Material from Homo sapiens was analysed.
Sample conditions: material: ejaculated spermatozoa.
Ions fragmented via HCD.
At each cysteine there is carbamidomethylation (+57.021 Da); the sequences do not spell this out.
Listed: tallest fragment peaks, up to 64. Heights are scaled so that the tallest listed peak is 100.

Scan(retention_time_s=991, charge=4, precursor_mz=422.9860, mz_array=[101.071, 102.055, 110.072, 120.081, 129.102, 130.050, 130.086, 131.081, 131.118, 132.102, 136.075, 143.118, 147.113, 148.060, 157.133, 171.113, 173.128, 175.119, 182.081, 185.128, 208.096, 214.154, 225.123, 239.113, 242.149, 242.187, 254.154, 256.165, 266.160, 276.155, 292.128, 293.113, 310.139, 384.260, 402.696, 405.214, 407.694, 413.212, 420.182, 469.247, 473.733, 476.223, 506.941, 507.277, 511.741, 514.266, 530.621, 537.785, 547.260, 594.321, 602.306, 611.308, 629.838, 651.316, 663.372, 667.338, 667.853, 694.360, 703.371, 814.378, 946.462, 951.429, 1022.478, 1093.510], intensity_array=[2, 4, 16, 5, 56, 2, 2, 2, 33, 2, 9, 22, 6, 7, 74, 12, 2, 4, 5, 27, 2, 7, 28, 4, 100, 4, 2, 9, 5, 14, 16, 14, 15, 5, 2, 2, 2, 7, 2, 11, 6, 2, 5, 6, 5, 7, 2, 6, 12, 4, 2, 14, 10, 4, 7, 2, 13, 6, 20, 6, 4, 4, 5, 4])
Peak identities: 148.06 is y1, 276.16 is y2, 413.21 is y3, 514.27 is y4, 651.32 is y5, 814.38 is y6, 407.69 is y6^2, 951.43 is y7, 476.22 is y7^2, 1022.48 is y8, 511.74 is y8^2, 1093.51 is y9, 547.26 is y9^2, 611.31 is y10^2, 667.85 is y11^2, 703.37 is y12^2, 469.25 is y12^3, 506.94 is y13^3, 530.62 is y14^3, 171.11 is b2, 130.05 is y1-18, 602.31 is y10-18^2, 694.36 is y12-18^2, 143.12 is a2, 256.17 is internal AIA, 384.26 is internal ALKA, 102.06 is immonium E, 110.07 is immonium H, 136.08 is immonium Y, 507.28 is y13^3 13C
Assignment: VAIALKAAHYHTHKE (99%)
Modified residues: none
Formula: C77H121N23O20
Precursor error: -0.5 ppm
Bonds covered: 14 of 14
Protein: Protein S100-A12 (S100A12, P80511)
Residues: 78-92
Protein's organism: Homo sapiens
Observed mass: 1687.915 Da